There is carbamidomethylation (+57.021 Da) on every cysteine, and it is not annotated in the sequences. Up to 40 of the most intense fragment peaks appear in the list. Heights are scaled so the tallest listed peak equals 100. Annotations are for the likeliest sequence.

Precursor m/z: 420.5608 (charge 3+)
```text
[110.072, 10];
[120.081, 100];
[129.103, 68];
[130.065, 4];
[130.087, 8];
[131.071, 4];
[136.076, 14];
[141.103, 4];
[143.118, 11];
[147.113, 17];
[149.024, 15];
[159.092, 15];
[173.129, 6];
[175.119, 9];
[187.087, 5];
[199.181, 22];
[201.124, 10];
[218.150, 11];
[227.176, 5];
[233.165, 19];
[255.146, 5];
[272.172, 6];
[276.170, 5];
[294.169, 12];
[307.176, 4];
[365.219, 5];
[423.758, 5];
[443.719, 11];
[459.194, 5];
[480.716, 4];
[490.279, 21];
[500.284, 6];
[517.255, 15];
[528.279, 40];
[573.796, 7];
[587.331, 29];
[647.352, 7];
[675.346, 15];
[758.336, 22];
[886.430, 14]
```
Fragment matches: 120.081 (imm F), 129.103 (y1-H2O), 528.279 (y4), 758.336 (y6), 199.181 (a2), 147.113 (y1), 517.255 (y8++), 886.430 (y7), 136.076 (imm Y), 443.719 (y7++), 218.150 (y2), 201.124 (y2-NH3), 130.087 (y1-NH3), 573.796 (y9++), 365.219 (y3), 227.176 (b2), 276.170 (internal FK)
Assignment: ILFKDDYFAK 99%
Theoretical neutral mass: 1258.6598 Da | Mass error: +0.6 ppm | Matched intensity: 63% | Bond coverage: 8 of 9 | Source protein: Lupus La protein (SSB, P05455) | Protein positions: 182-191 | Neutral mass: 1258.661 Da

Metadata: Sample: Homo sapiens. Conditions of this sample: strain: K562; material: cytoplasmic fraction; extract: total protein; method: nanoLC-MS/MS Q Exactive Plus, data-dependent. How were the ions fragmented? By HCD.